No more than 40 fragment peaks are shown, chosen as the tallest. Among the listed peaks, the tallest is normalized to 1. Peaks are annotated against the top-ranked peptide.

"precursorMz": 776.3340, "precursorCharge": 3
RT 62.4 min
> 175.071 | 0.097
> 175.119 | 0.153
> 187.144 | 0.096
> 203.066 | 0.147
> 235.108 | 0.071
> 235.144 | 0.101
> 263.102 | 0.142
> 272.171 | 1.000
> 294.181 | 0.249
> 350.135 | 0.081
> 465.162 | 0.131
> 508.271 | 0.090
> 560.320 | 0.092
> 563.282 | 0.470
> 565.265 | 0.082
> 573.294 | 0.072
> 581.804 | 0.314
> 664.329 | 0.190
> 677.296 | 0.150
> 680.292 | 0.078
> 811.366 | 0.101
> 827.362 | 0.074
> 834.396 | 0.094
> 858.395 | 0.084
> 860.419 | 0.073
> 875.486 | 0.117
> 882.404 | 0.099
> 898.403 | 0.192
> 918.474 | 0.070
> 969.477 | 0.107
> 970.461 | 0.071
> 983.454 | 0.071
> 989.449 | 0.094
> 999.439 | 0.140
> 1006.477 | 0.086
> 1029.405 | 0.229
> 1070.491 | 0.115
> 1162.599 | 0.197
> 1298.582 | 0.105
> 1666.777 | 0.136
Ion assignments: 294.181 -> y2 +FK; 563.282 -> y5 +PGD; 664.329 -> y6 +T; 811.366 -> y7 +M(+15.99); 898.403 -> y8 +S; 999.439 -> y9 +T; 1070.491 -> y10 +A; 1298.582 -> y12 +PM; 858.395 -> y16²⁺; 989.449 -> y18²⁺ +DF; 203.066 -> b2 +SD; 350.135 -> b3 +F; 465.162 -> b4 +D; 1029.405 -> b9; 834.396 -> y8-CH4SO; 175.071 -> a2; 235.108 -> int FS; 263.102 -> int DF
Proposed sequence: SDFDFSSKDPMATSM(+15.99)TPGDFK
Certainty: 0.98
Close rivals: n/a
PTMs: oxidation on M15; Formula: C100H147N23O37S2; Calculated mass: 2325.9770 Da; Backbone bonds with an ion: 12 of 20; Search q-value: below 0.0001; Protein match: PPM-type phosphatase domain-containing protein (A0A7M7G8C3); Protein's organism: Nasonia vitripennis; Observed mass: 2325.980 Da; Order not fixed by the main ion series: S1-D2, S6-D9, P10-M11, P17-D19, F20-K21

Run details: The sample was prepared from Nasonia vitripennis. The protein sample was treated with trypsin for digestion. Mass spectrometer: Q Exactive HF.